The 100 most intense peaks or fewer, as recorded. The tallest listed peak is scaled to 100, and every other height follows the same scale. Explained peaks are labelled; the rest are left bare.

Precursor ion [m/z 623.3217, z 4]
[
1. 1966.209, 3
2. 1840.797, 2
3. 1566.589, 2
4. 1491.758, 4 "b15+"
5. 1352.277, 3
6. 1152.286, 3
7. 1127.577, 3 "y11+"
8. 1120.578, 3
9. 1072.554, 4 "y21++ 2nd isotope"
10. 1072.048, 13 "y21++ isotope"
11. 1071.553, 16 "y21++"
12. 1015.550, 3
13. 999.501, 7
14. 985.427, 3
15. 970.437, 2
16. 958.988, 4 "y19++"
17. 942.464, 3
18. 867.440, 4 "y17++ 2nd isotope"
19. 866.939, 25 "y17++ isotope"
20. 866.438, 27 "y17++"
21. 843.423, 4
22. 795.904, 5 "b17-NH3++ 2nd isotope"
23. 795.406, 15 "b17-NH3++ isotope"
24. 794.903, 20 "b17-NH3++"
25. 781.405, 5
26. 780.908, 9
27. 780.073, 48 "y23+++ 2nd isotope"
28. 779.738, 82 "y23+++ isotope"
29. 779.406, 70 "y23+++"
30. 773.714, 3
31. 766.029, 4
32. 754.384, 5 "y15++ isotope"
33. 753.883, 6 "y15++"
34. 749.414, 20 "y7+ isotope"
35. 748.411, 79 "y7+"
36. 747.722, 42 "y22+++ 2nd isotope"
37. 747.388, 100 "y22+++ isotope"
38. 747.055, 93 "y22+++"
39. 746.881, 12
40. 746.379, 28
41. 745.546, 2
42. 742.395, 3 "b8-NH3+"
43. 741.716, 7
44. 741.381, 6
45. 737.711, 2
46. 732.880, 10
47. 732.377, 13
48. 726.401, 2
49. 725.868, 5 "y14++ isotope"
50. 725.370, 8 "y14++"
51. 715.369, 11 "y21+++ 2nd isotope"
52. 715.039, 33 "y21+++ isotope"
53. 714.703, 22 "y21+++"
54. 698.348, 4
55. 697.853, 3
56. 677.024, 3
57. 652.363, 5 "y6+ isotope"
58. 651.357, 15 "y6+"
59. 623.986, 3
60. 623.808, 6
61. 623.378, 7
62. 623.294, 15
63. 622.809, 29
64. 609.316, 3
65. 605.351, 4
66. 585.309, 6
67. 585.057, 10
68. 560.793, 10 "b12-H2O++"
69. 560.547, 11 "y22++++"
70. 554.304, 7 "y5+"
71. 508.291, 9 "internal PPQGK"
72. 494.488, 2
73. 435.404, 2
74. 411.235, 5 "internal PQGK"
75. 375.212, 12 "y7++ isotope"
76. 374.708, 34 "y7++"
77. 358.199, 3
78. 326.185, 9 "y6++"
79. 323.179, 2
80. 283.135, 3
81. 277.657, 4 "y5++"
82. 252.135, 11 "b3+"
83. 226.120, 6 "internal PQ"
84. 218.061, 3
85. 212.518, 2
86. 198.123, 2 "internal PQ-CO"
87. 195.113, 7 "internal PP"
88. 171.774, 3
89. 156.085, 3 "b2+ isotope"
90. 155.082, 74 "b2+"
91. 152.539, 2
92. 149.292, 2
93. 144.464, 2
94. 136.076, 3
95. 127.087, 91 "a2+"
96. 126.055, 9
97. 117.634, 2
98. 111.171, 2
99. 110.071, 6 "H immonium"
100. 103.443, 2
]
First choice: GPPPPQGKPQGPPQQGGHPPPPQGR (very high)
PTMs: none | Molecular formula: C110H168N36O31 | Taxon: Homo sapiens | Precursor neutral mass: 2489.258 Da | Residues whose order the peaks leave open: G1-P2, P5-Q6, G7-K8, P9-Q10, P12-Q14, G16-H18, P21-R25

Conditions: The biological source of the sample is Homo sapiens. Fragmentation type: HCD.